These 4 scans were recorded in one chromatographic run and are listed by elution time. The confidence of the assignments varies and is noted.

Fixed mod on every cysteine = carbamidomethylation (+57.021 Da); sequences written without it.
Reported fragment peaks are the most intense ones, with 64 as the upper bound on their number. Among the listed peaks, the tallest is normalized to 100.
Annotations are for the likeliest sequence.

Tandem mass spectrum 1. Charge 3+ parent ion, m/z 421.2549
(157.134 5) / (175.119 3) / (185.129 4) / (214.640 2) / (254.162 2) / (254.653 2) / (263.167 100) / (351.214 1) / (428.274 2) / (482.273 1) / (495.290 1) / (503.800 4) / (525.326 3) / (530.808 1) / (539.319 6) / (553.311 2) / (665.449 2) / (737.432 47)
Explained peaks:
- y4²⁺, 263.167
- b7, 737.432
- y9²⁺, 539.319
- a2, 157.134
- y8²⁺, 503.800
- b2, 185.129
- y1, 175.119
- y4, 525.326
- y3, 428.274
- y4-NH3²⁺, 254.653
- PR internal, 254.162
- y3²⁺, 214.640
- y9-NH3²⁺, 530.808
- PLRD internal, 482.273
- y8-NH3²⁺, 495.290
- PPR internal, 351.214
Proposed peptides:
1) ALAPLRDPPRR 0.99
Error: +1.1 ppm

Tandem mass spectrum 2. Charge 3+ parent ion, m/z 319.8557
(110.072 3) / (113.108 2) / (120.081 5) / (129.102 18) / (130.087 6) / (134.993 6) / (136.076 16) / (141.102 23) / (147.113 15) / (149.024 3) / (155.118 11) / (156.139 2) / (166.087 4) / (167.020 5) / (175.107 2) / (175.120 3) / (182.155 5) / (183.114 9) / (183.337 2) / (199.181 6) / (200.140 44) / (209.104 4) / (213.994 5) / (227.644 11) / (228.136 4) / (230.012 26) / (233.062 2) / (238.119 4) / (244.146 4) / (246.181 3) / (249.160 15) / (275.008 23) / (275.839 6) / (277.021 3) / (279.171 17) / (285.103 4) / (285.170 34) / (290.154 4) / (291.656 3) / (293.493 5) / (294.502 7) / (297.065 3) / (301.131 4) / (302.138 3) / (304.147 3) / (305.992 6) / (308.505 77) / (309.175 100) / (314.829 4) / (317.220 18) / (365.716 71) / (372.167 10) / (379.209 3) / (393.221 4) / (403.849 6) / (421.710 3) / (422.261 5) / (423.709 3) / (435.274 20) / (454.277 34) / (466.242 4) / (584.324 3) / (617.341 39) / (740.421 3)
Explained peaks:
- y5²⁺, 309.175
- y6²⁺, 365.716
- a2, 200.140
- y5, 617.341
- y4, 454.277
- y3, 317.220
- y1-H2O, 129.102
- imm(Y), 136.076
- y1, 147.113
- y4²⁺, 227.644
- YHA internal, 372.167
- y1-NH3, 130.087
- y7²⁺, 422.261
- YH internal, 301.131
- b2, 228.136
- HA internal, 209.104
- y6³⁺, 244.146
- imm(H), 110.072
- y2, 246.181
Proposed peptides:
1) NIIYHAVK 0.70
2) NILYHAVK 0.30

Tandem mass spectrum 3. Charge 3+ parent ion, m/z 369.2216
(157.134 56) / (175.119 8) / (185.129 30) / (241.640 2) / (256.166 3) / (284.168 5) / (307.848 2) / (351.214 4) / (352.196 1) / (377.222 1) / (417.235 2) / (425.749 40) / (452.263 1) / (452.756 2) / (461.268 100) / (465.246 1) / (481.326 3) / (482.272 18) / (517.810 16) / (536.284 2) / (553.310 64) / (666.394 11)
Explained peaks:
- y8²⁺, 461.268
- a2, 157.134
- y7²⁺, 425.749
- b2, 185.129
- PLRD internal, 482.272
- y9²⁺, 517.810
- y1, 175.119
- y7³⁺, 284.168
- y3-H2O, 351.214
- b3, 256.166
- y7-NH3²⁺, 417.235
- y8-NH3²⁺, 452.756
- y8³⁺, 307.848
- y3-NH3, 352.196
- y8-H2O²⁺, 452.263
- y6²⁺, 377.222
Proposed peptides:
1) ALAPLRDPPR 0.99
Error: +2.3 ppm

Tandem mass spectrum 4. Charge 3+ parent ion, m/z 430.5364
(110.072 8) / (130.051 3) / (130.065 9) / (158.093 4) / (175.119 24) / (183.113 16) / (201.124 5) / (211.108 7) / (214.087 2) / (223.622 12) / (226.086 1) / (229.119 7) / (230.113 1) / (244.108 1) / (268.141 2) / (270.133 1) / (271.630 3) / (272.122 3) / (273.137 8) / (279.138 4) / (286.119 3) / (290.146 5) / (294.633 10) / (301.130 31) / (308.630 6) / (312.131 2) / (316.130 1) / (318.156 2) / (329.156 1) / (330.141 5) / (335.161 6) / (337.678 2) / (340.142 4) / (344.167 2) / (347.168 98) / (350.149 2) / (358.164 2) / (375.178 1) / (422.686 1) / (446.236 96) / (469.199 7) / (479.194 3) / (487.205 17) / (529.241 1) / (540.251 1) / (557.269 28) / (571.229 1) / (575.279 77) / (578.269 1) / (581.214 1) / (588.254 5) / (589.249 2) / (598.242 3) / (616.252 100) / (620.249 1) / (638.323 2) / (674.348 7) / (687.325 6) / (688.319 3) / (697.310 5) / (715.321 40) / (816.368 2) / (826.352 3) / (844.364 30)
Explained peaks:
- b4, 616.252
- y3, 347.168
- y4, 446.236
- y5, 575.279
- b5, 715.321
- b2, 301.130
- b6, 844.364
- y5-H2O, 557.269
- y1, 175.119
- b3, 487.205
- y4²⁺, 223.622
- imm(H), 110.072
- a2, 273.137
- EV internal, 229.119
- y6, 674.348
- b3-H2O, 469.199
- EV-H2O internal, 211.108
- a5, 687.325
- b4²⁺, 308.630
- y3-NH3, 330.141
- b5-H2O, 697.310
- y2, 290.146
- EV-CO internal, 201.124
- a4, 588.254
- y5-H2O²⁺, 279.138
- y1-NH3, 158.093
- YWE internal, 479.194
- b6-H2O, 826.352
- b4-H2O, 598.242
- YW internal, 350.149
- y6²⁺, 337.678
- a6, 816.368
- b5²⁺, 358.164
- b3²⁺, 244.108
- WE internal, 316.130
- y3-H2O, 329.156
- b6²⁺, 422.686
Proposed peptides:
1) HYWEVEVGDR 0.99
Error: +2.9 ppm

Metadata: This sample is of Homo sapiens origin. The digesting enzyme was trypsin. Precursor fragmentation: HCD.